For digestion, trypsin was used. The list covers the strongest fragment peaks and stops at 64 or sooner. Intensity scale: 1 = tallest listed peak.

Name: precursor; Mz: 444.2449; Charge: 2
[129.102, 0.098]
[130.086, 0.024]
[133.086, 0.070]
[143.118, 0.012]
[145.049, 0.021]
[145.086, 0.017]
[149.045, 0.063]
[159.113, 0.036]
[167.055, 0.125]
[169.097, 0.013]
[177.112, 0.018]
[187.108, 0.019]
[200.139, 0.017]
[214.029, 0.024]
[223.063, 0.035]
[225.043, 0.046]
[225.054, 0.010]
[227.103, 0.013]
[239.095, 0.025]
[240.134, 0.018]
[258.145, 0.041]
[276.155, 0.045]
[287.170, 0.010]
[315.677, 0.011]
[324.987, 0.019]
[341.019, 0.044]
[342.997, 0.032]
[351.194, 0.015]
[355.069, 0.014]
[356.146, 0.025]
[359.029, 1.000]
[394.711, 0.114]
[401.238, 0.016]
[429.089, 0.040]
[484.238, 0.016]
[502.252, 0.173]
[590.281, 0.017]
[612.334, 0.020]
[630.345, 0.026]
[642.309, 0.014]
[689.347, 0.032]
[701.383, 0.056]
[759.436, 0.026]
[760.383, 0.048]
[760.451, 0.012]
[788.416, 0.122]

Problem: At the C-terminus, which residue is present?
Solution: That is lysine (K).

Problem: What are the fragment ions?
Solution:
276.155,y2
502.252,y4
630.345,y5
315.677,y5++
701.383,y6
351.194,y6++
788.416,y7
394.711,y7++
187.108,b2
258.145,b3
612.334,b6
129.102,y1-H2O
130.086,y1-NH3
484.238,y4-H2O
169.097,b2-H2O
240.134,b3-H2O
159.113,a2
287.170,SAK internal
356.146,PEE internal

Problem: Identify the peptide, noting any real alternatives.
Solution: {"VSAKPEEK": "almost certain"}

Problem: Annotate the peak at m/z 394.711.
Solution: m/z 394.711 is y7++: the last 7 residues (SAKPEEK), charge 2+.

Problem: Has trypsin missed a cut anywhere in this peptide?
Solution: None were missed.

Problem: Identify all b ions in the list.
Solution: b2, b3 and b6.